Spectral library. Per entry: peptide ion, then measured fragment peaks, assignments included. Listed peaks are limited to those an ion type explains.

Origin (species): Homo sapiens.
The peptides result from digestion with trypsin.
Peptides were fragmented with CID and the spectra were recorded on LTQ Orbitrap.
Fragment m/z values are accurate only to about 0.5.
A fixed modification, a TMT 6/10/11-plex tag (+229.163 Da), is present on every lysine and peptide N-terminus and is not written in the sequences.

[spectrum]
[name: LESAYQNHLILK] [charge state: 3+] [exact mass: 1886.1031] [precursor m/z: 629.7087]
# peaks
376.23:33 = y1
377.39:4 = y1 iso1
489.33:70 = y2
490.22:21 = y2 iso1
586.81:73 = b8 2+
602.48:100 = y3
603.56:28 = y3 iso1
623.73:21 = precursor-H2O 3+
643.70:95 = b9 2+
715.46:40 = y4
716.47:24 = y4 iso1
756.52:17 = b11 2+
793.31:6 = b5
794.20:3 = b5 iso1
921.45:13 = b6
1035.38:25 = b7
P(correct): 99%

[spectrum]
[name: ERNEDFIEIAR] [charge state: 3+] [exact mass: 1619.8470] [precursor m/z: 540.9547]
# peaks
175.02:4 = y1
258.04:3 = b2 2+
315.24:4 = b3 2+
359.11:17 = b1 or y3
365.69:5 = y6-H2O 2+
379.70:14 = b4 2+
437.33:100 = b5 2+
488.24:11 = y4
510.68:10 = b6 2+
535.17:16 = precursor-H2O 3+
567.33:7 = b7 2+
612.18:3 = b3-NH3
632.02:57 = y10 2+ or b8 2+
688.45:19 = b9 2+
723.96:18 = b10 2+
748.45:42 = y6
749.51:10 = y6 iso1
856.32:5 = b5-NH3
863.34:6 = y7
P(correct): 99%

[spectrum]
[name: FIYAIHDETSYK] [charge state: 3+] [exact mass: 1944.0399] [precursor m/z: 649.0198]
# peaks
376.30:30 = y1
487.90:37 = b6 2+
539.24:26 = y2
545.51:75 = b7 2+
554.97:62 = y7 2+
610.13:100 = b8 2+
626.39:47 = y3
627.32:17 = y3 iso1
643.24:49 = precursor-H2O 3+
660.47:20 = b9 2+
694.95:8 = b10-H2O 2+
703.77:14 = b10 2+
706.38:14 = b4-H2O
724.31:30 = b4
725.24:15 = b4 iso1
727.31:38 = y4
785.29:12 = b11 2+ or y11 2+
809.44:5 = a5
837.42:50 = b5
856.36:23 = y5
857.37:9 = y5 iso1
971.47:31 = y6
972.28:16 = y6 iso1
974.43:5 = b6
P(correct): 99%

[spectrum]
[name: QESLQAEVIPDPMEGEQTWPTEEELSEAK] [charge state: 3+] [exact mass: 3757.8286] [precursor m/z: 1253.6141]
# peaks
447.24:3 = y2
663.25:4 = y4
681.52:5 = y10 2+
776.30:3 = y5
815.33:3 = b5
886.44:5 = b6
887.34:3 = b6 iso1
982.15:3 = y15 2+
1015.47:4 = b7
1016.45:4 = y7-H2O
1034.59:3 = y7
1114.60:41 = b8
1115.59:27 = b8 iso1
1160.75:14 = y18 2+
1227.67:100 = b9
1228.64:83 = b9 iso1
1266.96:27 = y20 2+
1323.49:72 = y21 2+
1344.63:3 = y10-NH3
1361.68:53 = y10
1362.68:51 = y10 iso1
1439.61:6 = b11
1547.69:10 = y11
1648.73:4 = y12
1649.72:5 = b13-H2O
P(correct): 99%

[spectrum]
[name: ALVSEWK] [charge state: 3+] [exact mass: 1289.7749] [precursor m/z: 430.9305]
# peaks
159.00:16 = imm W
273.19:11 = a1
281.69:55 = y2 2+
300.72:3 = b4 2+
346.27:5 = y3 2+
356.20:32 = b5-H2O 2+
365.30:11 = b5 2+
376.21:63 = y1
377.18:8 = y1 iso1
389.78:8 = y4 2+
425.02:25 = precursor-H2O 3+
449.19:6 = b6-H2O 2+
458.33:100 = b6 2+
513.31:26 = b3
514.36:6 = b3 iso1
562.45:70 = y2
600.26:15 = b4
601.29:4 = b4 iso1
729.41:71 = b5
730.60:15 = b5 iso1
P(correct): 99%

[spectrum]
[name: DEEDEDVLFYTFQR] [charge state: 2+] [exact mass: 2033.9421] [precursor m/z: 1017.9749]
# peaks
345.15:13 = b1
474.27:15 = b2
551.27:7 = y4
575.17:4 = a3
603.19:13 = b3
604.14:6 = b3 iso1
697.17:6 = y5-NH3
714.31:15 = y5
717.03:5 = y11 2+
718.24:73 = b4
719.36:30 = b4 iso1
861.36:13 = y6
962.36:100 = b6
963.37:52 = b6 iso1
974.43:11 = y7
1061.36:21 = b7
1073.57:50 = y8
1171.56:4 = y9-NH3
1172.72:4 = y9-NH3 iso1
1174.54:26 = b8
1188.51:9 = y9
1300.52:7 = y10-NH3
1317.54:27 = y10
1321.44:12 = b9
1432.57:8 = y11
1544.52:6 = y12-NH3
1568.61:8 = b11-NH3
1673.75:6 = y13-NH3
1860.80:11 = b13
1861.90:7 = b13 iso1
P(correct): 99%